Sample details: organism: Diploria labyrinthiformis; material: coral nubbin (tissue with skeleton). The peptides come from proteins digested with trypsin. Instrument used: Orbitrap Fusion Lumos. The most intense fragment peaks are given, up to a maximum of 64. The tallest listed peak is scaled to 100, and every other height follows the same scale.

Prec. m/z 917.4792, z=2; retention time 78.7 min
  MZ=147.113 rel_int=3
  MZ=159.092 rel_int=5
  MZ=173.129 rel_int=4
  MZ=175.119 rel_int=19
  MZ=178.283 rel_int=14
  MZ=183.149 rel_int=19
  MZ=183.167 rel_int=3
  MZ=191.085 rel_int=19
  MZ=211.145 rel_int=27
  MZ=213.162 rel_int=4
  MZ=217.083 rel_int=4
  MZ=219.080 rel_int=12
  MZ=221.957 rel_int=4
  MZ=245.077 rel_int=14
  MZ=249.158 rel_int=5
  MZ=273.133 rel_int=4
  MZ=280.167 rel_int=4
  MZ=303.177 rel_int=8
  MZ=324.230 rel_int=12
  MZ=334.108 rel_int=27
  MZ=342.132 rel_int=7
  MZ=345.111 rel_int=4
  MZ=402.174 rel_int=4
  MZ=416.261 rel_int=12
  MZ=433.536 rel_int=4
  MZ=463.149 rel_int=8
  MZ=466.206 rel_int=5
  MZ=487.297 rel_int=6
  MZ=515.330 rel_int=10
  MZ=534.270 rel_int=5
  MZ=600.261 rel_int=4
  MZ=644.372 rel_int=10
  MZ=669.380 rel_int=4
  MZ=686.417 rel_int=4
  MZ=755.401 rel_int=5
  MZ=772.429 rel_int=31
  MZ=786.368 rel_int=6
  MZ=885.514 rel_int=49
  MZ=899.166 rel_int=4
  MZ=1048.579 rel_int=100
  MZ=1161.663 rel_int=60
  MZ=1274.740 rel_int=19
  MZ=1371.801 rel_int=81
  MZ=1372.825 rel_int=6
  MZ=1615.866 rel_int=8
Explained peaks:
y1+ +R: 175.119
y2+ +Q: 303.177
y3+ +L: 416.261
y4+ +V: 515.330
y5+ +Q(+0.98): 644.372
y6+ +Q: 772.429
y7+ +L: 885.514
y8+ +Y: 1048.579
y9+ +L: 1161.663
y10+ +I: 1274.740
y11+ +P: 1371.801
b3+ +DMS: 334.108
b4+ +E: 463.149
b7+ +PIL: 786.368
y6-NH3+: 755.401
a2+: 219.080
PI-CO internal: 183.149
PI internal: 211.145
SE internal: 217.083
PIL internal: 324.230
Suggested sequence: DMSEPILYLQQ(+0.98)VLQR (0.98)
Mods: deamidation on Q11 | Calculated mass: 1832.9342 Da | Bonds covered: 12 of 14